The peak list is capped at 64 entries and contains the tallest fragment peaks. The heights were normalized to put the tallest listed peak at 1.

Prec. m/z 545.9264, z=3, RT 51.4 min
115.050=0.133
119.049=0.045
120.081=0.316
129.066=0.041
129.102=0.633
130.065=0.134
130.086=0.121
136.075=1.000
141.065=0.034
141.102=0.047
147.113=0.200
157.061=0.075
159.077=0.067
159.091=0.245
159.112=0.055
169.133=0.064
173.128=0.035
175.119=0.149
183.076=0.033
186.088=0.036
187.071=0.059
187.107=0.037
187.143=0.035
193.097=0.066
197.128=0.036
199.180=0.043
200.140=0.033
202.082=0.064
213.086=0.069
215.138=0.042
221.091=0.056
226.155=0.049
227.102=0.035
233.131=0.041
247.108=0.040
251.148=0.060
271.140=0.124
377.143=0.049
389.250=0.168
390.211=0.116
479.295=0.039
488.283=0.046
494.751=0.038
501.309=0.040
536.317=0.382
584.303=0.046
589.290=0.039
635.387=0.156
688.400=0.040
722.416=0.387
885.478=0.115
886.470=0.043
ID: SNGYEEAYSVFK[+114.0429]K
Posterior probability: 99%
Other candidates: none close
PTMs: a diglycine remnant of ubiquitin on K12
Chemical formula: C73H106N18O25
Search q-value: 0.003
Protein match: Platelet-activating factor acetylhydrolase IB subunit beta (Pafah1b1, P63005)
Position in protein: 21-33
Observed mass: 1634.757 Da
Order not shown by the fragments: S1-N2, G3-A7
Peak labels: {"147.113": "y1+", "389.250": "y2+", "536.317": "y3+", "635.387": "y4+", "722.416": "y5+", "885.478": "y6+", "202.082": "b2+", "129.102": "y1-H2O+", "130.086": "y1-NH3+", "159.112": "internal SV-CO", "187.107": "internal SV", "193.097": "internal GY-CO", "221.091": "internal GY", "390.211": "internal FK[+114.0429]", "120.081": "immonium F", "136.075": "immonium Y"}

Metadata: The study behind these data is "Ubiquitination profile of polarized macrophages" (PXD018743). The sample was prepared from Mus musculus. The sample: material: macrophages; treatment: interleukin-4; extract: K-ε-GG ubiquitin remnant peptide enrichment. Peptides were generated by digestion with trypsin. The spectra come from Q Exactive, and fragmentation was by HCD.